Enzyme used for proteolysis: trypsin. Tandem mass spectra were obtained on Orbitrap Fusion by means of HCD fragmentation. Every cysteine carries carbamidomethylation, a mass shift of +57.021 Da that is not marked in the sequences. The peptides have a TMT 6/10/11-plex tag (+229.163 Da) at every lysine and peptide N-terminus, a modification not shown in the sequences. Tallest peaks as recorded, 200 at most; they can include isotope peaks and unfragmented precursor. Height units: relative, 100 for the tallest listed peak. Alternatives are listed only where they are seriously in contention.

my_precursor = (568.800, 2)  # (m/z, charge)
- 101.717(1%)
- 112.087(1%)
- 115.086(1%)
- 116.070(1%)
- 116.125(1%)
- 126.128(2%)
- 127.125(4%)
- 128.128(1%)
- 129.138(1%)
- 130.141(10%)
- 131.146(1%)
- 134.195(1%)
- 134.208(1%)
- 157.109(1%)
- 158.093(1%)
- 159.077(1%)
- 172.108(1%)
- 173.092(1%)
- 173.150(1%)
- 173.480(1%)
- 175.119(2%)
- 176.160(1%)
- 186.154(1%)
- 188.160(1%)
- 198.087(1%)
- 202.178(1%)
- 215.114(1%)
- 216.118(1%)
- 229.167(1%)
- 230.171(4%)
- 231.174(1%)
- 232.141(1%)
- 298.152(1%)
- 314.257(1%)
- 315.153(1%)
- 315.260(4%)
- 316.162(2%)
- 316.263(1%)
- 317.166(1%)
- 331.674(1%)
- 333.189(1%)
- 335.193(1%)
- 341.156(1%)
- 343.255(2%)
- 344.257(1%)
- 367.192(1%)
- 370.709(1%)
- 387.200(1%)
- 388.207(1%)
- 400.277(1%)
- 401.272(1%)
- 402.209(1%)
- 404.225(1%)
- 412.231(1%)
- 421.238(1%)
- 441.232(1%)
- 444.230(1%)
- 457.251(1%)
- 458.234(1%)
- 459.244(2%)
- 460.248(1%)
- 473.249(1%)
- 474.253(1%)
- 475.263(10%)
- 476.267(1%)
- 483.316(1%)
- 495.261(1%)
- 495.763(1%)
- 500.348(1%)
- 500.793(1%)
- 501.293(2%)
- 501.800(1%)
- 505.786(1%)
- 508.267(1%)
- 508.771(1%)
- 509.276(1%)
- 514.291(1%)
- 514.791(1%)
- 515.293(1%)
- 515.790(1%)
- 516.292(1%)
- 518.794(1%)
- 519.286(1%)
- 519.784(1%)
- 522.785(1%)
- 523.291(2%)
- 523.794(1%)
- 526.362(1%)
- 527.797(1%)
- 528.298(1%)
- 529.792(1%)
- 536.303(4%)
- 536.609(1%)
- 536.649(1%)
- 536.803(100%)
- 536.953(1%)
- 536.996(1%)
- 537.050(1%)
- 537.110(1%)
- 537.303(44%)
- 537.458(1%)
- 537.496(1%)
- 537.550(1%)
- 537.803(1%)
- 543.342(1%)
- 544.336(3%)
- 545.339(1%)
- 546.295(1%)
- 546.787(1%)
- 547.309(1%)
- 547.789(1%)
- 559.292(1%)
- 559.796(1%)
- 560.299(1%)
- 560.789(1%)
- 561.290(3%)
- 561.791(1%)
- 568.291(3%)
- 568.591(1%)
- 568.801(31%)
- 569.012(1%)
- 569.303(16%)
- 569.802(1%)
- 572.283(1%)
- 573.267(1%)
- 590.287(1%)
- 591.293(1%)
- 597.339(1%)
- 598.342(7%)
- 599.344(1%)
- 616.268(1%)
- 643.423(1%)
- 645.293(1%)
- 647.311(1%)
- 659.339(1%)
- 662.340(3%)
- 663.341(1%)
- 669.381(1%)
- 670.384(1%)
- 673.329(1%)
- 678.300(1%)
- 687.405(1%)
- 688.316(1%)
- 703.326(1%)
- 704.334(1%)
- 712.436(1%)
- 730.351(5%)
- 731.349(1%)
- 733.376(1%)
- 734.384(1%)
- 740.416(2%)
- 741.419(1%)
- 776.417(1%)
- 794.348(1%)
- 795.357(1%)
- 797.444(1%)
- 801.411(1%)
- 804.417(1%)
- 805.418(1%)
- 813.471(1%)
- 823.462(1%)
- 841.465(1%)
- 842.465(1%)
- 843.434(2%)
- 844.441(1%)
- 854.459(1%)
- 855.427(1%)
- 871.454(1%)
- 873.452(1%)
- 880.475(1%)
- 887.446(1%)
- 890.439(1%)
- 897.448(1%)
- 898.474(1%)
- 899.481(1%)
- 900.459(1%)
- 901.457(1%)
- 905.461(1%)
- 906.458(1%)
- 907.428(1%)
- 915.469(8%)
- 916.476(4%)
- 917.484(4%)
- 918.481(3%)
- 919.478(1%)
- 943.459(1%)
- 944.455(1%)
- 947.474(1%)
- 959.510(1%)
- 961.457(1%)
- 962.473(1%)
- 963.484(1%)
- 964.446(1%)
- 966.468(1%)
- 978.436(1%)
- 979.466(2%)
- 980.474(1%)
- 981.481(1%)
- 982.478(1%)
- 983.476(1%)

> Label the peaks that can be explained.
175.119 [y1 +R] | 232.141 [y2 +G] | 333.189 [y3 +T] | 404.225 [y4 +A] | 475.263 [y5 +A] | 590.287 [y6 +D] | 794.348 [y8 +GM[Oxidation]] | 343.255 [b1 +I] | 400.277 [b2 +G] | 547.309 [b3 +M[Oxidation]] | 662.340 [b4 +D] | 733.376 [b5 +A] | 804.417 [b6 +A] | 905.461 [b7 +T] | 157.109 [y1-H2O] | 158.093 [y1-NH3] | 215.114 [y2-NH3] | 316.162 [y3-NH3] | 387.200 [y4-NH3] | 457.251 [y5-H2O] | 458.234 [y5-NH3] | 572.283 [y6-H2O] | 573.267 [y6-NH3] | 673.329 [y7-CH4SO] | 730.351 [y8-CH4SO] | 483.316 [b3-CH4SO] | 598.342 [b4-CH4SO] | 669.381 [b5-CH4SO] | 740.416 [b6-CH4SO] | 841.465 [b7-CH4SO] | 887.446 [b7-H2O] | 315.260 [a1] | 776.417 [a6] | 536.803 [precursor-CH4SO++] | 559.796 [precursor-H2O++] | 568.801 [precursor++] | 112.087 [imm(R-NH3)] | 230.171 [tag ion] | 126.128 [tag reporter] | 127.125 [tag reporter] | 128.128 [tag reporter] | 129.138 [tag reporter] | 130.141 [tag reporter] | 131.146 [tag reporter] | 216.118 [y2-NH3 M+1] | 231.174 [tag ion M+1] | 316.263 [a1 M+1] | 317.166 [y3-NH3 M+1] | 344.257 [b1 M+1] | 476.267 [y5 M+1] | 560.299 [precursor-H2O++ M+1] | 569.303 [precursor++ M+1] | 569.802 [precursor++ M+2] | 591.293 [y6 M+1] | 599.344 [b4-CH4SO M+1] | 663.341 [b4 M+1] | 670.384 [b5-CH4SO M+1] | 731.349 [y8-CH4SO M+1] | 734.384 [b5 M+1] | 741.419 [b6-CH4SO M+1] | 795.357 [y8 M+1] | 805.418 [b6 M+1] | 842.465 [b7-CH4SO M+1] | 906.458 [b7 M+1]

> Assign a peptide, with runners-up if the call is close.
- IGM[Oxidation]DAATGR [99%]

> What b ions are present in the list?
b1, b2, b3, b4, b5, b6 and b7.

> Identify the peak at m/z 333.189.
At m/z 333.189 the ion is y3, which denotes the last 3 residues (TGR), charge 1+.